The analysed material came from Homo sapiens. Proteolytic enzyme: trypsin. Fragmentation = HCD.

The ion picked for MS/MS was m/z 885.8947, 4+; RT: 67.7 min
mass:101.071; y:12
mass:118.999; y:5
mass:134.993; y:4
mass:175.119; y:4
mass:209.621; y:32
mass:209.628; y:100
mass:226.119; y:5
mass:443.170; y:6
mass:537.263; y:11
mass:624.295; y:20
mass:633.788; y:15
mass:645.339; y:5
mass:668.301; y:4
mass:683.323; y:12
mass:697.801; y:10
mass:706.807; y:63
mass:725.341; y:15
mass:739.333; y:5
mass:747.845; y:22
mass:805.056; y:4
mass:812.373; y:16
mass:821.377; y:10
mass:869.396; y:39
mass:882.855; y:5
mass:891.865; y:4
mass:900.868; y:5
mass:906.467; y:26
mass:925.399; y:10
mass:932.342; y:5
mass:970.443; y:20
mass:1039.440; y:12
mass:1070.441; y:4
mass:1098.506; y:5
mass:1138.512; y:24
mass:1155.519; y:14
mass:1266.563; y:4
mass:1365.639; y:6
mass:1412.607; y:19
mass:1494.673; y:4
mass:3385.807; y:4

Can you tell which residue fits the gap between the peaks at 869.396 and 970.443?
A difference of 101.047 is observed; it matches threonine (T), residue mass 101.048.

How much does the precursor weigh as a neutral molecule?
From (m/z − 1.00728) × 4 we get 3539.550 Da.

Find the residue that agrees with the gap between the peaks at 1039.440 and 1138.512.
A difference of 99.072 is observed; it matches valine (V), residue mass 99.068.

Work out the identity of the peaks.
y1 = 175.12, y5 = 537.26, y6 = 624.30, y7 = 725.34, y8 = 812.37, y9 = 869.40, y10 = 970.44, y11 = 1098.51, y12 = 1155.52, y14 = 1412.61, y14(2+) = 706.81, y18(2+) = 900.87, b6 = 668.30, b8 = 925.40, b10 = 1039.44, b11 = 1138.51, b12 = 1266.56, b12(2+) = 633.79, b13 = 1365.64, b13(2+) = 683.32, b14 = 1494.67, b14(2+) = 747.85, b15(2+) = 821.38, y14-H2O(2+) = 697.80, y18-H2O(2+) = 891.87, b14-NH3(2+) = 739.33, int. PC(cam)GQ = 443.17, imm Q = 101.07

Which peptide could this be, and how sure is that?
SEQSHVEQGGVQVEFVGDSEPC(cam)GQTGSTSTSSSR, probability 99%

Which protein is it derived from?
MORC family CW-type zinc finger protein 3 (MORC3, Q14149), residues 598 to 631.

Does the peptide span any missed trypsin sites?
There are none.

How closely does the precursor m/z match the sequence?
The mass error is +4.4 ppm, as the calculated m/z is 885.8908.